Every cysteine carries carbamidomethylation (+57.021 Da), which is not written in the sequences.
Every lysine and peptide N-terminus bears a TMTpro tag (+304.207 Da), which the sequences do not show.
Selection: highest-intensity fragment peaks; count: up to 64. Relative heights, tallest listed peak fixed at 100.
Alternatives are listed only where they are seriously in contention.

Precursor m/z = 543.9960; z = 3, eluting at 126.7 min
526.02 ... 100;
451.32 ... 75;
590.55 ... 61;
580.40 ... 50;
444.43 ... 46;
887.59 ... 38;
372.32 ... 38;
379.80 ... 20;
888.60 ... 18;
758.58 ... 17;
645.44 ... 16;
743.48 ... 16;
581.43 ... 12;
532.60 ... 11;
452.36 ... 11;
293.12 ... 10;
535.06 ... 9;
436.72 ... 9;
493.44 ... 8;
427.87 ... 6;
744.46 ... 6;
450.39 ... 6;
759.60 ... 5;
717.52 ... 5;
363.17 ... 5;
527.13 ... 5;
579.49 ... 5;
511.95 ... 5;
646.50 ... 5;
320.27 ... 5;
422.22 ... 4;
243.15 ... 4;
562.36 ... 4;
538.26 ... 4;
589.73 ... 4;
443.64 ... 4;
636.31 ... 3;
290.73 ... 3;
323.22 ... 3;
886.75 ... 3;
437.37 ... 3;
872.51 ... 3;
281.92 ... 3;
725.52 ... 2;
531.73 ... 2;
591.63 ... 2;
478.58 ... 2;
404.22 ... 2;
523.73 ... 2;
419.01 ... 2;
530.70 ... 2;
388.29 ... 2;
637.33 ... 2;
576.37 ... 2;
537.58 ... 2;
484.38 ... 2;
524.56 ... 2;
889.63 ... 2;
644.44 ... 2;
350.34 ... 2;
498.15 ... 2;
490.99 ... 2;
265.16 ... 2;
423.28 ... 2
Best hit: NLLLEYEK (99%)
PTMs: only the fixed ones | Calculated monoisotopic mass: 1628.9635 Da | Mass error: +1.7 ppm | Protein match: GRIP and coiled-coil domain-containing protein 2 (GCC2, Q8IWJ2) | Order taken from the database: N1-L3
Annotated peaks: y1+ (451.32) | y2+ (580.40) | y2++ (290.73) | y3+ (743.48) | y3++ (372.32) | y4+ (872.51) | y4++ (436.72) | y5++ (493.44) | b3+ (645.44) | b4+ (758.58) | b4++ (379.80) | b5+ (887.59) | b5++ (444.43) | b6++ (526.02) | b7++ (590.55) | y2-H2O+ (562.36) | y3-H2O+ (725.52) | y1+ 13C (452.36) | y2+ 13C (581.43) | b3+ 13C (646.50) | y3+ 13C (744.46) | b4+ 13C (759.60) | b5+ 13C (888.60)

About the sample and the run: Sample from Homo sapiens. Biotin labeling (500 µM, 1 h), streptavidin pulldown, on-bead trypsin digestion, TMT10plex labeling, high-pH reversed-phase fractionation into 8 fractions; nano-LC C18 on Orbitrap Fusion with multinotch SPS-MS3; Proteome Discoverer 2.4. The sample: strain: HEK293A; material: cells; extract: streptavidin pulldown of biotinylated proteins; multiplexed conditions: Galphaq(Q209L)-TurboID, Galphaq(wild type)-TurboID, TurboID-CaaX control. Enzyme: trypsin. Instrument used: Orbitrap Fusion. Fragmentation used: CID. Fragments were measured at unit resolution, so match them within 0.5 m/z.